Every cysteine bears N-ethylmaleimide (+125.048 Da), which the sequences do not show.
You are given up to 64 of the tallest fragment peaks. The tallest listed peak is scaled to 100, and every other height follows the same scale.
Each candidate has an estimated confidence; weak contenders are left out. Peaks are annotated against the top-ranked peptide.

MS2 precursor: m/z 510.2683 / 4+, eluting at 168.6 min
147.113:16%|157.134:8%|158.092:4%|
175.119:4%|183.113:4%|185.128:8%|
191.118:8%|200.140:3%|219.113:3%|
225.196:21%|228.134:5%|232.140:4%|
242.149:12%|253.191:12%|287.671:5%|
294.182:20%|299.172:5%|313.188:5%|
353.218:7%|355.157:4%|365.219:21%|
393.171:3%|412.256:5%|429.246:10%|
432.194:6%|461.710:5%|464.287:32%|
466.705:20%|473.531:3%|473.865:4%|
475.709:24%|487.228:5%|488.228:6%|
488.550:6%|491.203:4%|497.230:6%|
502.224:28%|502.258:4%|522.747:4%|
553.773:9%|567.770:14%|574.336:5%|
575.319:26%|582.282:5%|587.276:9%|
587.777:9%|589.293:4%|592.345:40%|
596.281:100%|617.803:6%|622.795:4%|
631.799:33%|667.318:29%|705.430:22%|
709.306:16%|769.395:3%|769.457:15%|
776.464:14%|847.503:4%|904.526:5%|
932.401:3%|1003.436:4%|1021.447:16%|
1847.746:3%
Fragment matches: y1 +K 147.113, y2 +F 294.182, y3 +A 365.219, y3++ 183.113, y4 +V 464.287, y5 +Q 592.345, y6 +L 705.430, y6++ 353.218, y7 +A 776.464, y8 +A 847.503, y9 +G 904.526, b2 +FA 219.113, b6 709.306, b6++ 355.157, b8++ +PG 432.194, b9++ +S 475.709, b10 +A 1021.447, b11++ +L 567.770, b12++ +G 596.281, b13++ +A 631.799, b14++ +A 667.318, y5-NH3 575.319, b9-H2O 932.401, b9-H2O++ 466.705, b10-H2O 1003.436, b10-H2O++ 502.224, b12-H2O++ 587.276, b13-H2O++ 622.795, a2 191.118, internal AL-CO 157.134, internal AL 185.128, internal QV-CO 200.140, internal QV 228.134, internal LQ 242.149, internal QVA 299.172, internal ALQ 313.188, internal ALQV 412.256, internal HTHD 491.203, b12-H2O++ iso1 587.777
Rank 1: FAHTHDPGSALGAALQVAFK
Match probability: 0.99
Other possibilities: nothing close
Modifications: none
Monoisotopic mass: 2037.0432 Da
Mass error: +0.4 ppm
Protein: Secretory 24AB, isoform A (Sec24AB, A1Z813)
Protein positions: 687-706
Species: Drosophila melanogaster
Measured neutral mass: 2037.044 Da
Order taken from the database: F1-A2, H3-D6, P7-G8

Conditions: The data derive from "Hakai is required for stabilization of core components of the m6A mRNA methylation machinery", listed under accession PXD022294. Derived from Drosophila melanogaster. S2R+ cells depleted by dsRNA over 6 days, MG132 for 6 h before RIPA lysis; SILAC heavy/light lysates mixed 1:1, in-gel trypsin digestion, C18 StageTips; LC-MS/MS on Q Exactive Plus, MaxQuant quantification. Experimental condition: strain: S2R+; material: cells; genotype: control knockdown (lacZ dsRNA). Cleavage enzyme: trypsin. Instrument used: Q Exactive Plus. Fragmentation used: HCD.